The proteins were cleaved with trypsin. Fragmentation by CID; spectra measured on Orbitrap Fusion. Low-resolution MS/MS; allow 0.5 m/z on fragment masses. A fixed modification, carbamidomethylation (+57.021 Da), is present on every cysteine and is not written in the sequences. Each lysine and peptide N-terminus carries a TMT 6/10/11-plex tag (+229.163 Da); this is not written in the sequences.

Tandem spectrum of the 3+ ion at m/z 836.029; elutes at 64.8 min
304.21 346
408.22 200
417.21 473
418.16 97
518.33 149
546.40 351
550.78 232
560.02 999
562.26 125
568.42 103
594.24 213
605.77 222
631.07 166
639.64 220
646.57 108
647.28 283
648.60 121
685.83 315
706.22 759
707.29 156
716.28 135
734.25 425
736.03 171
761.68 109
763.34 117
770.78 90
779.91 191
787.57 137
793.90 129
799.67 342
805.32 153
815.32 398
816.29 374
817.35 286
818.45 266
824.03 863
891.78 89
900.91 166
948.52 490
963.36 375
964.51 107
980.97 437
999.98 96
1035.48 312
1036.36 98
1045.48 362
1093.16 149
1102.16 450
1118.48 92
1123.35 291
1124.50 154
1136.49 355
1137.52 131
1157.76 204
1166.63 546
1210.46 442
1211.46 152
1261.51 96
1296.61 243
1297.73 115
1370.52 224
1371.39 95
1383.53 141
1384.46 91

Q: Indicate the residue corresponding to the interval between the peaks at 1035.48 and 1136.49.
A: The distance between the peaks is 101.01, which fits the residue mass of threonine (T), 101.05.

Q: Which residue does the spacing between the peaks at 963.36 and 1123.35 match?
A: The gap comes to 159.99. The residue that fits is cysteine (C) with carbamidomethylation, residue mass 160.03.

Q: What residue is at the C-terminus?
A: Residue: arginine (R).

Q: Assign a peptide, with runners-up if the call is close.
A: SGSVSSVDSTCSCEQCELER (prob. 99%)

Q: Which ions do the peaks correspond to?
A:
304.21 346 y2
408.22 200 n/a
417.21 473 y3
418.16 97 y3 isotope
518.33 149 n/a
546.40 351 y4
550.78 232 n/a
560.02 999 b10-H2O++ or b4
562.26 125 y8++
568.42 103 n/a
594.24 213 n/a
605.77 222 y9++
631.07 166 n/a
639.64 220 n/a
646.57 108 n/a
647.28 283 b5
648.60 121 n/a
685.83 315 y10++
706.22 759 y5
707.29 156 y5 isotope
716.28 135 b6-H2O
734.25 425 b6
736.03 171 n/a
761.68 109 n/a
763.34 117 b13-H2O++
770.78 90 n/a
779.91 191 y12++
787.57 137 n/a
793.90 129 n/a
799.67 342 n/a
805.32 153 n/a
815.32 398 b7-H2O
816.29 374 n/a
817.35 286 n/a
818.45 266 n/a
824.03 863 n/a
891.78 89 b15-H2O++
900.91 166 b15++
948.52 490 b8
963.36 375 y7
964.51 107 y7 isotope
980.97 437 b16++
999.98 96 n/a
1035.48 312 b9
1036.36 98 b9 isotope
1045.48 362 b17++
1093.16 149 b18-H2O++
1102.16 450 b18++
1118.48 92 b10-H2O
1123.35 291 y8
1124.50 154 y8 isotope
1136.49 355 b10
1137.52 131 b10 isotope
1157.76 204 n/a
1166.63 546 b19++
1210.46 442 y9
1211.46 152 y9 isotope
1261.51 96 n/a
1296.61 243 b11
1297.73 115 b11 isotope
1370.52 224 y10
1371.39 95 y10 isotope
1383.53 141 b12
1384.46 91 b12 isotope

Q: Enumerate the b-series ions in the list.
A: b5, b6, b8, b9, b10, b11, b12, b15, b16, b17, b18 and b19.